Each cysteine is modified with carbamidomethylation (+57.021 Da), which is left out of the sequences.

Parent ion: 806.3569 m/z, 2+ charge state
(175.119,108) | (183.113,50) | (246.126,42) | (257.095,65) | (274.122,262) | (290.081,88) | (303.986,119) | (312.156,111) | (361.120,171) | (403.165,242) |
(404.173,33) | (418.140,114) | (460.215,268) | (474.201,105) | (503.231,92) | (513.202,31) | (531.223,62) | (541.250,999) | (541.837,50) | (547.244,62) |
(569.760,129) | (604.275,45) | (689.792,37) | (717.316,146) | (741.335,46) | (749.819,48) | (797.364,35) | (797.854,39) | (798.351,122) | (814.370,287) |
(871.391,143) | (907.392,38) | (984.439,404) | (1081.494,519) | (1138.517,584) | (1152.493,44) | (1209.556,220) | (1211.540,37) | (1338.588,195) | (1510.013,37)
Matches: {"ICEAGPP[Oxidation]GPP[Oxidation]GSP[Oxidation]GDR": "75%"}
Observed mass: 1610.699 Da
Peak assignments:
| m/z | ion |
|---|---|
| 175.119 | y1+ |
| 246.126 | a2+ |
| 274.122 | b2+ |
| 290.081 | CE internal |
| 361.120 | CEA internal |
| 403.165 | b3+ |
| 418.140 | CEAG internal |
| 460.215 | y4+ |
| 474.201 | b4+ |
| 503.231 | a5+ |
| 531.223 | b5+ |
| 541.250 | y11++ |
| 547.244 | y5+ |
| 569.760 | y12++ |
| 604.275 | y6+ |
| 717.316 | y7+ |
| 741.335 | b7+ |
| 749.819 | y15++ |
| 797.854 | precursor-NH3++ |
| 798.351 | b8+ |
| 814.370 | y8+ |
| 871.391 | y9+ |
| 984.439 | y10+ |
| 1081.494 | y11+ |
| 1138.517 | y12+ |
| 1152.493 | b12+ |
| 1209.556 | y13+ |
| 1338.588 | y14+ |

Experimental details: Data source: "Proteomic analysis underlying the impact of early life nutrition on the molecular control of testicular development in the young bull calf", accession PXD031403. Sample source (organism): Bos taurus. Enzymatic digestion was performed using trypsin. Fragmentation was carried out by HCD, with Q Exactive as the instrument.